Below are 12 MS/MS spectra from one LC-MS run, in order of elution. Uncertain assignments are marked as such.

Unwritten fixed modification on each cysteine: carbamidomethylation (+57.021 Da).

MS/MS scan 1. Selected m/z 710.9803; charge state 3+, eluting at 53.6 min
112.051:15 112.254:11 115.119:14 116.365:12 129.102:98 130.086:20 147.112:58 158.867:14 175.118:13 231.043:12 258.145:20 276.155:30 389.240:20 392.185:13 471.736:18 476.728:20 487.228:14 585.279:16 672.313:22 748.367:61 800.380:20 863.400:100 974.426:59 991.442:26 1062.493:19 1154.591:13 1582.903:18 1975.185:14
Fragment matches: y1 = 147.11, y2 = 276.16, y3 = 389.24, y6 = 748.37, y7 = 863.40, y8 = 991.44, y9 = 1062.49, b2^2 = 129.10, b7 = 800.38, y1-17 = 130.09, y2-18 = 258.15, y8-17 = 974.43, y8-18^2 = 487.23, b7-17^2 = 392.19, b11-98^2 = 585.28
Proposed peptides:
#1 KKQGEDNS[Phospho]TAQDTEELEK selected as M+1 (prob. 0.90)
#2 KKQGEDNST[Phospho]AQDTEELEK selected as M+1 (prob. 0.05)
Formula: C82H137N24O40P
Theoretical neutral mass: 2128.9162 Da

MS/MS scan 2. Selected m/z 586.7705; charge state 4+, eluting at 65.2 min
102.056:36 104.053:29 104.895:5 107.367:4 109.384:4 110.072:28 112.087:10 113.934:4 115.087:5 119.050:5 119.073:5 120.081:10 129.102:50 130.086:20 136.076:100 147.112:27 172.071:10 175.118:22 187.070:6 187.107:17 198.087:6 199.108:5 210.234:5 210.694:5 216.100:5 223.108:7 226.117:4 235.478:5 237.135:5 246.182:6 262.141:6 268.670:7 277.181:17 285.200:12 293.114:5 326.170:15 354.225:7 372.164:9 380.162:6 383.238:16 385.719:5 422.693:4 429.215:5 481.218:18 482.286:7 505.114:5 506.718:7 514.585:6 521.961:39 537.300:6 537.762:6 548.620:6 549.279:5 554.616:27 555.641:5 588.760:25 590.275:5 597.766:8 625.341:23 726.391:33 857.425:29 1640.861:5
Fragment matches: y1 = 147.11, y2 = 246.18, y3 = 383.24, y5 = 625.34, y6 = 726.39, y7 = 857.43, y7^2 = 429.22, b2 = 285.20, b11^2 = 597.77, y1-18 = 129.10, y1-17 = 130.09, b3-98 = 354.23, b4-98 = 482.29, b8-18^2 = 481.22, b11-18^2 = 588.76, int. NG = 172.07, int. GE = 187.07, int. TN-18 = 198.09, int. TN = 216.10, int. HV = 237.14, int. YE = 293.11, immonium E = 102.06, immonium M = 104.05, immonium H = 110.07, immonium R-17 = 112.09, immonium Y = 136.08
Proposed peptides:
#1 RKS[Phospho]QVNGEAGSYEMTNQHVK selected as M+1 (prob. 0.50)
#2 RKSQVNGEAGS[Phospho]YEMTNQHVK selected as M+1 (prob. 0.45)

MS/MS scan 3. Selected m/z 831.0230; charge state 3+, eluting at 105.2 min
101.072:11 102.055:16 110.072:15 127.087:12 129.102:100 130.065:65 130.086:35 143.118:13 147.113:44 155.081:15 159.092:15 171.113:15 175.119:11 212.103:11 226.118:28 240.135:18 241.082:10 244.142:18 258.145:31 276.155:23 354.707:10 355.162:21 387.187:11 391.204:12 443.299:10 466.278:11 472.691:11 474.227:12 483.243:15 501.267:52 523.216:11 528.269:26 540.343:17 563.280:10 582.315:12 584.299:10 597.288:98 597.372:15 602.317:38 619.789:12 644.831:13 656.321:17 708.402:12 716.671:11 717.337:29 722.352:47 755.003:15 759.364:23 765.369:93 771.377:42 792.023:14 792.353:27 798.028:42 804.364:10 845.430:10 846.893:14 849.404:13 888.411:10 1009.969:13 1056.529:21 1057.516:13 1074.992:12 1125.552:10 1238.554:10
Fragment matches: y1 = 147.11, y2 = 276.16, y4 = 501.27, y5 = 602.32, y6 = 717.34, y7 = 845.43, y9 = 1056.53, b2 = 244.14, b3 = 391.20, b4 = 528.27, y1-18 = 129.10, y1-17 = 130.09, y2-18 = 258.15, y3-17 = 387.19, y5-18 = 584.30, y10-98 = 1125.55, y10-98^2 = 563.28, y11-98^2 = 656.32, y15-98^2 = 849.40, y18-98^2 = 1074.99, b5-98 = 597.29, parent-98^3 = 798.03, int. PN = 212.10, int. PQ = 226.12, int. PQE = 355.16, immonium Q = 101.07, immonium E = 102.06, immonium H = 110.07, immonium W = 159.09
Proposed peptides:
#1 SRFHS[Phospho]PSTTWS[Phospho]PNKDTPQEK selected as M+1 (prob. 0.98)
Formula: C101H154N30O40P2
Theoretical neutral mass: 2489.0414 Da

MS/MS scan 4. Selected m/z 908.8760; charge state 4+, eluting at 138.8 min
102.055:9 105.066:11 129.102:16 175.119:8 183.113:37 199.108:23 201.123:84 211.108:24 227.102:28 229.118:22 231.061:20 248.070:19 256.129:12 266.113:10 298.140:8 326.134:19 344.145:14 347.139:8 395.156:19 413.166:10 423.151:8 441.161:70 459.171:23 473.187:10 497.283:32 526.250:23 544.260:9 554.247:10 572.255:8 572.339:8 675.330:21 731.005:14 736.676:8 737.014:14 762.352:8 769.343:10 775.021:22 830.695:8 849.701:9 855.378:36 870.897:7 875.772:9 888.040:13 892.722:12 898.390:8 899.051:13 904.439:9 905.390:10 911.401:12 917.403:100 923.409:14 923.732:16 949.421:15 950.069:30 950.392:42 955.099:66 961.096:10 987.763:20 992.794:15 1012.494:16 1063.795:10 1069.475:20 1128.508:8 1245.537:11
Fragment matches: y1 = 175.12, y4 = 497.28, y12^2 = 762.35, y16^2 = 1012.49, y16^3 = 675.33, y18^3 = 769.34, b2 = 229.12, b3 = 344.15, b4 = 459.17, b5 = 572.26, b2-18 = 211.11, b3-18 = 326.13, b4-18 = 441.16, b5-18 = 554.25, a1 = 102.06, a2 = 201.12, a5 = 544.26
Proposed peptides:
#1 EVDDILGEGS[Phospho]DDS[Phospho]DSEKRRPEEQEEEPQPR selected as M+2 (prob. 0.85)
#2 anything else (prob. 0.15)
Formula: C139H222N42O68P2
Theoretical neutral mass: 3629.4680 Da

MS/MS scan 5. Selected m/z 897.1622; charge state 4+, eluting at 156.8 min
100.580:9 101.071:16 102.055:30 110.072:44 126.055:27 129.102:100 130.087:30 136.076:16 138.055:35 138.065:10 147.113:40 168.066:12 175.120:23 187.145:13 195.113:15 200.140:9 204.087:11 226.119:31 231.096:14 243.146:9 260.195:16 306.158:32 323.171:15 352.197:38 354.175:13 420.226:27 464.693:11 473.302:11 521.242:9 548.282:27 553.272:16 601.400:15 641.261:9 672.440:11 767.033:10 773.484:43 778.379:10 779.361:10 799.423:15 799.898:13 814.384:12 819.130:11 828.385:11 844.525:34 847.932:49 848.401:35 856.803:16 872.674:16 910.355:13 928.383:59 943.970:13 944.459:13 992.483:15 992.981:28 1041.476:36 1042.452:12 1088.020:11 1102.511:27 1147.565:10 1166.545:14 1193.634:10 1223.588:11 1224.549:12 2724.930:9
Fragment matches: y1 = 147.11, y2 = 260.20, y4 = 473.30, y5 = 601.40, y6 = 672.44, y7 = 773.48, y8 = 844.53, y17^2 = 992.48, b3 = 352.20, b5 = 641.26, b8 = 928.38, b8^2 = 464.69, b9 = 1041.48, b9^2 = 521.24, y1-18 = 129.10, y1-17 = 130.09, y21-98^2 = 1166.55, y22-98^2 = 1223.59, b8-18 = 910.36, b11-18 = 1224.55, a2 = 187.15, immonium Q = 101.07, immonium E = 102.06, immonium H = 110.07, y17^2 iso1 = 992.98
Proposed peptides:
#1 TLHCEGTEINSDDEQES[Phospho]KEVEETATAKNVLK selected as M+1 (prob. 0.60)
#2 TLHCEGTEINSDDEQESKEVEET[Phospho]ATAKNVLK selected as M+1 (prob. 0.25)
#3 TLHCEGTEINS[Phospho]DDEQESKEVEETATAKNVLK selected as M+1 (prob. 0.05)

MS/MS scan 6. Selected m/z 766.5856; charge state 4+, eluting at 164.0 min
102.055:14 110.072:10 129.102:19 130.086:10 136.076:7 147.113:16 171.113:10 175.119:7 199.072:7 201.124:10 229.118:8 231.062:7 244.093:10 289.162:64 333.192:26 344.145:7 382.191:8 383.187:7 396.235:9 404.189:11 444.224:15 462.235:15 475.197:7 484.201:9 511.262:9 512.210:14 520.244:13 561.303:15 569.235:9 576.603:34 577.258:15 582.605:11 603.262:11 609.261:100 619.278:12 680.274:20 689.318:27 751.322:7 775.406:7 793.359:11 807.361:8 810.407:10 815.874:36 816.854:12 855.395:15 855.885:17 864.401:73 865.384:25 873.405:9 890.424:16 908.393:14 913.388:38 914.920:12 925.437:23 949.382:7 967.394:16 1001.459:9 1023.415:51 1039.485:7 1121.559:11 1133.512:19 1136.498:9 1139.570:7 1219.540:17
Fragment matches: y1 = 175.12, y3 = 289.16, y4 = 404.19, y7 = 689.32, y18^2 = 913.39, y18^3 = 609.26, b6 = 680.27, b7 = 793.36, b8 = 908.39, b9 = 1023.42, b9^2 = 512.21, b10 = 1136.50, b11^2 = 619.28, y17-98^2 = 815.87, y18-98^2 = 864.40, y19-98^2 = 914.92, b4-98 = 396.24, b5-98 = 511.26, b8-98 = 810.41, b9-98 = 925.44, b11-98 = 1139.57, b11-18 = 1219.54, int. LD-28 = 201.12, int. LD = 229.12, int. DD = 231.06, int. LDD = 344.15, immonium E = 102.06
Proposed peptides:
#1 ARS[Phospho]VDALDDLTPPS[Phospho]TAESGSRSPTSN[Deamidated]GGR selected as M+1 (prob. 0.90)
Formula: C116H194N38O55P2
Theoretical neutral mass: 3061.3027 Da

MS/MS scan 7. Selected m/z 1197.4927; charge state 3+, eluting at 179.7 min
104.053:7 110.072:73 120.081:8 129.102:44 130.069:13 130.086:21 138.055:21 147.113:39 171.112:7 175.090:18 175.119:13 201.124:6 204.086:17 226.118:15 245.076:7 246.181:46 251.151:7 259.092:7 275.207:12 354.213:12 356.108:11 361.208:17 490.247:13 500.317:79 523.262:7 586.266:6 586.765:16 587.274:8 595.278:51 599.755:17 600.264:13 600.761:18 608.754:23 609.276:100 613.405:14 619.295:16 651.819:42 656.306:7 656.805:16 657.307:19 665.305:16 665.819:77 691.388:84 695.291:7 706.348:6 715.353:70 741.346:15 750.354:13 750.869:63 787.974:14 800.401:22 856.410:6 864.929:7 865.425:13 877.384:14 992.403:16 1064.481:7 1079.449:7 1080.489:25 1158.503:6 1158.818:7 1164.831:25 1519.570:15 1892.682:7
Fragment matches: y1 = 175.12, y6 = 691.39, immonium H = 110.07, immonium F = 120.08
Proposed peptides:
#1 KGTCSDQEY[Phospho]DQYSLEDEEEFDHLPPPQPR selected as M+1 (prob. 0.20)
#2 KGTCSDQEYDQY[Phospho]SLEDEEEFDHLPPPQPR selected as M+1 (prob. 0.15)
#3 KGTCS[Phospho]DQEYDQYSLEDEEEFDHLPPPQPR selected as M+1 (prob. 0.10)
#4 NADNMLFCDSCDRGFHM[Oxidation]ECCDPPLTRMPK (prob. 0.10)
#5 anything else (prob. 0.45)

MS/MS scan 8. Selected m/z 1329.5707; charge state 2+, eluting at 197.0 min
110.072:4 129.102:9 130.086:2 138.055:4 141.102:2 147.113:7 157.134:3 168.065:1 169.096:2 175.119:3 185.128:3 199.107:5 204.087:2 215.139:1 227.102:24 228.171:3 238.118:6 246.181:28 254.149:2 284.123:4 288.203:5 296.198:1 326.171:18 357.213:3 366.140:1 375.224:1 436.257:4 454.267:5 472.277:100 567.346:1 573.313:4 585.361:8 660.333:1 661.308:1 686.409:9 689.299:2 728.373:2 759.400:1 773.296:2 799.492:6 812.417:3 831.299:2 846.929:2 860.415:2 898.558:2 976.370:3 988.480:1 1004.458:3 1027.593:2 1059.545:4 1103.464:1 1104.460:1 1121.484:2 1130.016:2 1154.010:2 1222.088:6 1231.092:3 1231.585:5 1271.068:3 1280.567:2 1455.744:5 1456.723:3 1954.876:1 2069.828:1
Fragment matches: y1 = 147.11, y2 = 246.18, y3 = 375.22, y4 = 472.28, y5 = 585.36, y6 = 686.41, y7 = 799.49, y8 = 898.56, b2 = 185.13, b6 = 689.30, b9 = 976.37, y1-18 = 129.10, y1-17 = 130.09, y2-18 = 228.17, y3-18 = 357.21, y5-18 = 567.35, y18-98^2 = 1004.46, b3-98 = 254.15, b5-98 = 454.27, b11-98 = 1121.48, b15-98^2 = 831.30, a2 = 157.13, a6 = 661.31, int. PE-28 = 199.11, int. LT = 215.14, int. PE = 227.10, int. PEV = 326.17, immonium H = 110.07
Proposed peptides:
#1 ALS[Phospho]SLHGDDQDS[Phospho]EDEVLTIPEVK selected as M+1 (prob. 0.65)
#2 ALSS[Phospho]LHGDDQDS[Phospho]EDEVLTIPEVK selected as M+1 (prob. 0.35)

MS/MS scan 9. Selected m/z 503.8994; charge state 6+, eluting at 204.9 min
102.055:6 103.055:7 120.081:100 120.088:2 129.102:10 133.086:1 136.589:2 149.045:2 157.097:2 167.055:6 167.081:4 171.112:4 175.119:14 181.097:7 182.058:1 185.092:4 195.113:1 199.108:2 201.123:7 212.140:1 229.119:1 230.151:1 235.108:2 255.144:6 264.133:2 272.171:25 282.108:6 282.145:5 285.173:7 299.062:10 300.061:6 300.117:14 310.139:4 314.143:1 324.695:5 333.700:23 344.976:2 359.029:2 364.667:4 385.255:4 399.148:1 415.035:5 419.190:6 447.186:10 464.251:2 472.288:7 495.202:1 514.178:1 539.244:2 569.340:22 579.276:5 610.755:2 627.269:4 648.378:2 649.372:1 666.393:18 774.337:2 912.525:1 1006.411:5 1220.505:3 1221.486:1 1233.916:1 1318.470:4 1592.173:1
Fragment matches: y1 = 175.12, y2 = 272.17, y2^2 = 136.59, y3 = 385.26, y4 = 472.29, y5 = 569.34, y5^2 = 285.17, y6 = 666.39, y6^2 = 333.70, b2 = 230.15, b4 = 464.25, b5 = 579.28, b11 = 1318.47, y2-17 = 255.14, y6-18 = 648.38, y6-17 = 649.37, y6-18^2 = 324.70, b2-18 = 212.14, b9-98 = 1006.41, b11-98 = 1220.51, b11-98^2 = 610.76, int. PS-28 = 157.10, int. PS-18 = 167.08, int. PT-28 = 171.11, int. PT-18 = 181.10, int. PS = 185.09, int. PP = 195.11, int. PT = 199.11, int. SL = 201.12, int. DI = 229.12, int. SF = 235.11, int. PPS-18 = 264.13, int. PSD-18 = 282.11, int. PPS = 282.15, int. PSD = 300.12, int. FPSD = 447.19, immonium E = 102.06, immonium F = 120.08
Proposed peptides:
#1 KTSFDQDS[Phospho]DVDIFPSDFPTEPPSLPR selected as M+1 (prob. 0.85)
#2 anything else (prob. 0.15)
Formula: C131H194N31O49P
Theoretical neutral mass: 3016.3379 Da

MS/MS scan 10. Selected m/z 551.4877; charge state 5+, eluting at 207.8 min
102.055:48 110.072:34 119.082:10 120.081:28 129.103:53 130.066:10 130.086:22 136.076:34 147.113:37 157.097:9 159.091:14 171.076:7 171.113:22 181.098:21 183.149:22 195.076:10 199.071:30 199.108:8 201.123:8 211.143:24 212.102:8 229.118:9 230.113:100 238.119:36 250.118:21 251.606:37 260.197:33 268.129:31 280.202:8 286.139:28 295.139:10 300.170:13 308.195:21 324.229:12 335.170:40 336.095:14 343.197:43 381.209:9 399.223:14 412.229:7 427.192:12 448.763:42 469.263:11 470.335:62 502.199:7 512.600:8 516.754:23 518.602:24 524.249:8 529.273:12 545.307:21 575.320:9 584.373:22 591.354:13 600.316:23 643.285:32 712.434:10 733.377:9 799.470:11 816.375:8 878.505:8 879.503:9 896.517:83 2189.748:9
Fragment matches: y1 = 147.11, y2 = 260.20, y4 = 470.34, y5 = 584.37, y6 = 712.43, y7 = 799.47, y8 = 896.52, y8^2 = 448.76, b2 = 230.11, b3 = 343.20, b4 = 529.27, b5 = 600.32, y1-18 = 129.10, y1-17 = 130.09, y8-18 = 878.51, b2-18 = 212.10, int. PTS-18 = 268.13, int. PTS = 286.14, int. PPL = 308.20, int. PIL = 324.23, int. PGT[Phospho] = 336.10, int. LPTS = 399.22, int. PSQN = 427.19, int. PSQNP = 524.25, int. PGT[Phospho]PPL = 643.29, immonium E = 102.06, immonium W = 159.09, y8-18 iso1 = 879.50
Proposed peptides:
#1 TQLWASEPGT[Phospho]PPLPTSLPSQNPILK selected as M+1 (prob. 0.55)
#2 TQLWAS[Phospho]EPGTPPLPTSLPSQNPILK selected as M+1 (prob. 0.20)
#3 TQLWASEPGTPPLPT[Phospho]SLPSQNPILK selected as M+1 (prob. 0.10)
#4 TQLWASEPGTPPLPTS[Phospho]LPSQNPILK selected as M+1 (prob. 0.10)

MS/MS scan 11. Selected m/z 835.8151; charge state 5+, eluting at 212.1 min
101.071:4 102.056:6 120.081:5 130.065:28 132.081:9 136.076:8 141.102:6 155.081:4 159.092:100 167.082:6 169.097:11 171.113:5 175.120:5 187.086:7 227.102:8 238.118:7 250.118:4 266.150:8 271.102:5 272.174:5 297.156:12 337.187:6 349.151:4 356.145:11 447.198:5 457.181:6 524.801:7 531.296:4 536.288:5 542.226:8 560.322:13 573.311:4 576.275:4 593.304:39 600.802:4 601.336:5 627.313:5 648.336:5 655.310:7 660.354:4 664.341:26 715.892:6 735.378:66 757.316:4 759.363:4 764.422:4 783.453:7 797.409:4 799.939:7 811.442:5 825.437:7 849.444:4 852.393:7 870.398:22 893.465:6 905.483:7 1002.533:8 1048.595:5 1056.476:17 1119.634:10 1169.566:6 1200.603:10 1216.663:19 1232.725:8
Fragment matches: y1 = 175.12, y5 = 593.30, y5^2 = 297.16, y6 = 664.34, y7 = 735.38, y9 = 905.48, y10 = 1002.53, b5 = 655.31, b7 = 870.40, b8 = 1056.48, b9 = 1169.57, y5-17 = 576.28, y11-98^2 = 536.29, y12-98 = 1200.60, y12-98^2 = 600.80, y17-98^2 = 825.44, y24-98^2 = 1216.66, b7-18 = 852.39, a5 = 627.31, int. PA-28 = 141.10, int. PG = 155.08, int. PA = 169.10, int. LG = 171.11, int. PE = 227.10, int. PPA = 266.15, int. PPAA = 337.19, int. PEE = 356.15, int. PEEW = 542.23, int. PGYVR = 573.31, int. PEEWSQ = 757.32, immonium Q = 101.07, immonium E = 102.06, immonium Y = 136.08, immonium W = 159.09
Proposed peptides:
#1 LPEEWSQWLGGSSWPGYVRPLPPAAIES[Phospho]PAVAAPAYSR selected as M+2 (prob. 0.90)
Formula: C191H279N48O56P
Theoretical neutral mass: 4172.0197 Da

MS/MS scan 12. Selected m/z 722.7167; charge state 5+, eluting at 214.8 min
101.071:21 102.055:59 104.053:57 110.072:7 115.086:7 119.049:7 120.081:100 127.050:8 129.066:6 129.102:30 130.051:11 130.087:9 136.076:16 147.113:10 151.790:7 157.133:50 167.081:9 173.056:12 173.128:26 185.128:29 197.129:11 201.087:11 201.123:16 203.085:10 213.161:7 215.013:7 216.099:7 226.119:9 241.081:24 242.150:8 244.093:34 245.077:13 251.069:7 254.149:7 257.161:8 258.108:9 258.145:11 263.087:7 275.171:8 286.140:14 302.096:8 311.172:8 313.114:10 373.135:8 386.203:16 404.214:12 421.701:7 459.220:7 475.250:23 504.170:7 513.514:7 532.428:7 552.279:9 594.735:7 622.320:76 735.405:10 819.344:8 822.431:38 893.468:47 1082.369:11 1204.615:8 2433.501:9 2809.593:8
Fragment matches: y1 = 147.11, y2 = 275.17, y3 = 404.21, y4 = 475.25, y5 = 622.32, y6 = 735.41, y7 = 822.43, y8 = 893.47, b2 = 185.13, b3 = 242.15, b10 = 1082.37, y1-18 = 129.10, y1-17 = 130.09, y2-18 = 257.16, y2-17 = 258.15, y3-18 = 386.20, y11-17 = 1204.62, a2 = 157.13, int. GD = 173.06, int. SL-28 = 173.13, int. EA = 201.09, int. SL = 201.12, int. AM = 203.09, int. QS = 216.10, int. EN = 244.09, int. ED = 245.08, int. EQ = 258.11, int. MM = 263.09, int. LGD = 286.14, int. GED = 302.10, int. ENE = 373.14, immonium Q = 101.07, immonium E = 102.06, immonium M = 104.05, immonium F = 120.08
Proposed peptides:
#1 ALGGEDS[Phospho]ENEEELGDEAMMALDQSLASLFAEQK selected as M+2 (prob. 0.80)
#2 anything else (prob. 0.20)

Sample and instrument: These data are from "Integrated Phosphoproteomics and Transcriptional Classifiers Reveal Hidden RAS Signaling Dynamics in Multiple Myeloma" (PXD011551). Source organism: Homo sapiens. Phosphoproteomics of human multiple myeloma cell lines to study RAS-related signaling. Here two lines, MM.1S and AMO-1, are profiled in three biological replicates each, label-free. Enzyme: trypsin. MS instrument: Q Exactive Plus | fragmentation: HCD.